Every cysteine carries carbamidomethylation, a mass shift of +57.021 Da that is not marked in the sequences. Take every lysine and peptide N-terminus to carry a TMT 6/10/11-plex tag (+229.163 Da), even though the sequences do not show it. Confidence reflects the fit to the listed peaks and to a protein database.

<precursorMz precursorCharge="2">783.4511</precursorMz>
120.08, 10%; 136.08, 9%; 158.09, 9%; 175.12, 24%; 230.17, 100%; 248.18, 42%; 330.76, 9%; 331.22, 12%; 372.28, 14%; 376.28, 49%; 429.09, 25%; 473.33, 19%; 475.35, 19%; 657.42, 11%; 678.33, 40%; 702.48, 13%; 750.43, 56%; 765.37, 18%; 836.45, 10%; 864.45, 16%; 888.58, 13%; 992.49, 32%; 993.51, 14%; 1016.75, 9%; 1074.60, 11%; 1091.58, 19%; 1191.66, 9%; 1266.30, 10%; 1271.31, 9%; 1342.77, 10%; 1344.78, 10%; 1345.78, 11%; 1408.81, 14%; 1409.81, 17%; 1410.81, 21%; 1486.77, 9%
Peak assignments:
mz,ion
376.28,y1 +K
475.35,y2 +V
702.48,y4 +QV
888.58,y6 +SV
678.33,b4
765.37,b5 +S
864.45,b6 +V
992.49,b7 +Q
1091.58,b8 +V
836.45,a6
120.08,F immonium
Call: GFEDSVQVVK
Estimated confidence: 0.99
Not ruled out: none
Elemental formula: C65[13C]8H118N14[15N]2O21; Mass error: +0.6 ppm; Intensity explained: 33%; Bonds covered: 6 of 9; Protein match: Similar to human chromosome 5 open reading frame 15 (C10h5orf15, D3ZQ77); Observed mass: 1564.888 Da; Stretches of unproven order: G1-D4

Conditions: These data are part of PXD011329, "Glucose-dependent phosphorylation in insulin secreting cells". The sample under study is from Rattus norvegicus. Experimental condition: strain: INS-1E; material: cell lysate; medium: Krebs-Ringer bicarbonate HEPES buffer; multiplexed conditions: high glucose 16.7 mM and low glucose 2.5 mM at 5, 30 and 60 min. Cleavage enzyme: trypsin. Analysis was carried out on LTQ Orbitrap Elite.